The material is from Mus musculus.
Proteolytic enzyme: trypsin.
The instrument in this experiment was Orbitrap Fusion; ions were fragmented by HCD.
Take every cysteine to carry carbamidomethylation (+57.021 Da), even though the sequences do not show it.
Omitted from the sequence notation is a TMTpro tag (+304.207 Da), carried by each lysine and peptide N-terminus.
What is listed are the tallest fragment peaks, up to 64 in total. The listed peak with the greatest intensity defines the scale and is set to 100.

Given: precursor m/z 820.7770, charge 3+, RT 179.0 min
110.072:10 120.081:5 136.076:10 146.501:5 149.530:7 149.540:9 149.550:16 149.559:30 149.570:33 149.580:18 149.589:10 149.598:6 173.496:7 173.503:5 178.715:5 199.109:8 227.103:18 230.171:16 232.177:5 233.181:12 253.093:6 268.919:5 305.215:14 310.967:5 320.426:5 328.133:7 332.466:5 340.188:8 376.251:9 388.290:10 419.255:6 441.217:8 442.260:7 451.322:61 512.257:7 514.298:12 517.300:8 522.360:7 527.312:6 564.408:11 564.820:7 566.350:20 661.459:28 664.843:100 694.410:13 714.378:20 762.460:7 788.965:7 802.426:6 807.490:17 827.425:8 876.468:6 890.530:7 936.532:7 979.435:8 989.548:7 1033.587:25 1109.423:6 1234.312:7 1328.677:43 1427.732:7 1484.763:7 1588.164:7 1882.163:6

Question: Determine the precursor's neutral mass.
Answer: A neutral mass of 2459.309 Da follows from (m/z − 1.00728) × 3.

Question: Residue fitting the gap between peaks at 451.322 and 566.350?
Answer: Delta = 115.028; match: aspartate (D) (residue mass 115.027).

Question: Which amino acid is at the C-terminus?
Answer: Lysine (K).

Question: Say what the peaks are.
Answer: 451.322 [y1 +K]; 566.350 [y2 +D]; 694.410 [y3 +Q]; 807.490 [y4 +L]; 936.532 [y5 +E]; 1033.587 [y6 +P]; 517.300 [y6^2]; 442.260 [b4^2]; 527.312 [b6^2 +VA]; 1328.677 [b8 +CD]; 664.843 [b8^2]; 1427.732 [b9 +V]; 714.378 [b9^2]; 827.425 [b11^2 +PE]; 199.109 [internal PE-CO]; 227.103 [internal PE]; 340.188 [internal PEL]; 120.081 [immonium F]; 305.215 [whole tag]

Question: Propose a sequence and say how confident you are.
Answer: RFFQVACDVPELQDK
Probability: 0.99

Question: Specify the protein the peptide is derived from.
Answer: Ras GTPase-activating-like protein IQGAP1 (Iqgap1, Q9JKF1), residues 1264 to 1278.

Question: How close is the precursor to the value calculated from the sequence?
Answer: The mass error is -1.5 ppm, as the calculated m/z is 820.7782.

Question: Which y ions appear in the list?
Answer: y1, y2, y3, y4, y5 and y6.